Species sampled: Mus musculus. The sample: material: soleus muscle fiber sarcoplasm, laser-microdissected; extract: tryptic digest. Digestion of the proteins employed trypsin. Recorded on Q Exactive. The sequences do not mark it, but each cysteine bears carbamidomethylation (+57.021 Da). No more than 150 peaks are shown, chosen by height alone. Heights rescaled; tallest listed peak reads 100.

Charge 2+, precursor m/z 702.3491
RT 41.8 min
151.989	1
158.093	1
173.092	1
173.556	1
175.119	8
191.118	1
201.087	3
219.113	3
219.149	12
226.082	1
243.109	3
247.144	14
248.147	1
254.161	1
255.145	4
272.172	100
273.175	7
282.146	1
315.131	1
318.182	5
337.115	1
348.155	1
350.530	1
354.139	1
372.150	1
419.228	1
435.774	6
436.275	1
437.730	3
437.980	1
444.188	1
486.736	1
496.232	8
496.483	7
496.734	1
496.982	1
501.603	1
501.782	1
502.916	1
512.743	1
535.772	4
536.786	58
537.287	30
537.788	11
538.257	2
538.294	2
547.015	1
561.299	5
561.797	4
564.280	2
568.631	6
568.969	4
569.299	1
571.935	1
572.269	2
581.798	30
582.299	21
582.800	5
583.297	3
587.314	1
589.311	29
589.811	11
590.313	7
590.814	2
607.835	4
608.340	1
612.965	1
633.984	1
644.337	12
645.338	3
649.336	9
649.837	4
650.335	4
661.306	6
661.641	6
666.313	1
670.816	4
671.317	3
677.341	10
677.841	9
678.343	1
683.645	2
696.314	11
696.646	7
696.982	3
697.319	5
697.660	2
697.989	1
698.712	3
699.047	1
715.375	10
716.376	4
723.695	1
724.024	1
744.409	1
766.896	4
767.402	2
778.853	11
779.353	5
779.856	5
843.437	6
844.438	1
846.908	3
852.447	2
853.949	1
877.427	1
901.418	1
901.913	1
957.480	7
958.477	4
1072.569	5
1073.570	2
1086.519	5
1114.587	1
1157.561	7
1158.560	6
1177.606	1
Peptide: VFAENQAGLSDPR (firm, 99%)
Mods: none
Molecular formula: C60H94N18O21
Monoisotopic mass: 1402.6841 Da
Explained intensity: 34%
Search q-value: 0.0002
Protein match: Titin (Ttn, A2ASS6)
Measured neutral mass: 1402.684 Da
Order taken from the database: V1-F2, L9-D11
Peak labels: 158.093 = y1-NH3+, 175.119 = y1+, 219.149 = a2+, 247.144 = b2+, 248.147 = b2+ isotope, 254.161 = y2-H2O+, 255.145 = y2-NH3+, 272.172 = y2+, 273.175 = y2+ isotope, 315.131 = internal-AEN, 318.182 = b3+, 348.155 = internal-FAE, 354.139 = internal-ENQ-H2O, 372.150 = internal-ENQ, 587.314 = y5+, 644.337 = y6+, 645.338 = y6+ isotope, 715.375 = y7+, 716.376 = y7+ isotope, 843.437 = y8+, 844.438 = y8+ isotope, 957.480 = y9+, 958.477 = y9+ isotope, 1086.519 = y10+, 1157.561 = y11+, 1158.560 = y11+ isotope